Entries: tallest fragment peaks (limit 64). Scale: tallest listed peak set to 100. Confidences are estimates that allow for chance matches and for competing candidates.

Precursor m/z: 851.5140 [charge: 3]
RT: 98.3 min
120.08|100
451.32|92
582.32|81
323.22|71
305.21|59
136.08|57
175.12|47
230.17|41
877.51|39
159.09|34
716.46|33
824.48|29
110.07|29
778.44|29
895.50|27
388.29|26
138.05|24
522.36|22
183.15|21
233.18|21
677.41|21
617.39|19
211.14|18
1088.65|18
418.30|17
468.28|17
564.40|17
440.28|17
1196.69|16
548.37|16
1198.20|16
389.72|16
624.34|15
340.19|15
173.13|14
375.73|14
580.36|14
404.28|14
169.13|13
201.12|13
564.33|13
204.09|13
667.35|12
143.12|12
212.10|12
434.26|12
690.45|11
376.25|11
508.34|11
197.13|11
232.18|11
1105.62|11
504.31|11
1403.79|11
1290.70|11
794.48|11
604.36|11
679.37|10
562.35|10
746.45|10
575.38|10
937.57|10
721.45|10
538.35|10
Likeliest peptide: [TMTpro]-EAVLK[TMTpro]LSDAGITPLFLTR - 90%
Modified residues: a TMTpro tag on the N-terminus and a TMTpro tag on K5 | Share of listed intensity explained: 20% | Neutral mass: 2551.520 Da | Residues the ladder does not order: A2-V3, L4-K5, S7-D8, A9-T12, P13-T17
Annotated peaks: 120.08 -> imm F; 175.12 -> y1; 305.21 -> whole tag; 434.26 -> b1; 575.38 -> b5(2+); 604.36 -> b3; 746.45 -> y6; 1088.65 -> y10; 1290.70 -> y12; 1403.79 -> y13

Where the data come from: Species sampled: Homo sapiens. Proteolytic enzyme: trypsin. Fragmentation was carried out by HCD, with Orbitrap Exploris 480 as the instrument.